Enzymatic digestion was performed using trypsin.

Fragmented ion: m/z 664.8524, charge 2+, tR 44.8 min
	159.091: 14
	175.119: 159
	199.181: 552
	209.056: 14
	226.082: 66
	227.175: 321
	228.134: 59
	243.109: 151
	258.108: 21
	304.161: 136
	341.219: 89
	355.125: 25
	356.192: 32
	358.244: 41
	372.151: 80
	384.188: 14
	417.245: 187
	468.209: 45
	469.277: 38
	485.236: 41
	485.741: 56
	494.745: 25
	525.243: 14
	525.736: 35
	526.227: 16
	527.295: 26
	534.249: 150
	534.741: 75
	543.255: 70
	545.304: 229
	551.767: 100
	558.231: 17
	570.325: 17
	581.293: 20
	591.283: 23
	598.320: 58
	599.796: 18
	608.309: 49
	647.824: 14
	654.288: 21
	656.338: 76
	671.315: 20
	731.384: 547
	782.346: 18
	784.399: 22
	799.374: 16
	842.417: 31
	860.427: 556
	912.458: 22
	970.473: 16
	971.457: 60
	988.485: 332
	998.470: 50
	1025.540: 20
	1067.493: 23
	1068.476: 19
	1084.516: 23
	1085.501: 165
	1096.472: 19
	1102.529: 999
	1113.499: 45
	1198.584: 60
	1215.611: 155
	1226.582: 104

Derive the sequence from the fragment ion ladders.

Precursor: m/z 664.8524; charge: 2+; neutral mass: 1327.690 Da.

The y ladder begins at 19.018 (water plus a proton) and is read from the C-terminus:
y1 175.119: +156.101 = R
y2 304.161: +129.042 = E
y3 417.245: +113.084 = L/I
y4 545.304: +128.059 = Q
y5 731.384: +186.080 = W
y6 860.427: +129.043 = E
y7 988.485: +128.058 = Q
y8 1102.529: +114.044 = N
y9 1215.611: +113.082 = L/I
Interval from the last y ion to the full peptide (MH+): 113.09 = L/I

b series, reading in from the N-terminus, initial value a proton (1.007):
b2 227.175: +226.168 = maybe L/I + L/I
b3 341.219: +114.044 = N
b4 469.277: +128.058 = Q
b5 598.320: +129.043 = E
b6 784.399: +186.079 = W
b7 912.458: +128.059 = Q
b8 1025.540: +113.082 = L/I
From: last b ion; to: whole peptide (MH+ - H2O); difference: 285.15 = tentatively E + R, or V + W, order unknown

This spectrum was matched to ILNQEWQLER, which has a computed mass of 1327.688 Da. Telling L from I takes more than these masses.

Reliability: 0.99
Assignments: [(159.091, "immonium W"), (175.119, "y1"), (199.181, "a2"), (227.175, "b2"), (228.134, "int LN"), (243.109, "int NQ"), (258.108, "int QE"), (304.161, "y2"), (341.219, "b3"), (356.192, "int LNQ"), (372.151, "int NQE"), (417.245, "y3"), (469.277, "b4"), (485.236, "int LNQE"), (485.741, "y7-H2O++"), (494.745, "y7++"), (527.295, "y4-H2O"), (543.255, "y8-NH3++"), (545.304, "y4"), (551.767, "y8++"), (558.231, "int NQEW"), (570.325, "a5"), (581.293, "b5-NH3"), (598.320, "b5"), (599.796, "y9-NH3++"), (608.309, "y9++"), (656.338, "precursor-NH3++"), (731.384, "y5"), (784.399, "b6"), (842.417, "y6-H2O"), (860.427, "y6"), (912.458, "b7"), (970.473, "y7-H2O"), (971.457, "y7-NH3"), (988.485, "y7"), (1025.540, "b8"), (1084.516, "y8-H2O"), (1085.501, "y8-NH3"), (1102.529, "y8"), (1198.584, "y9-NH3"), (1215.611, "y9")]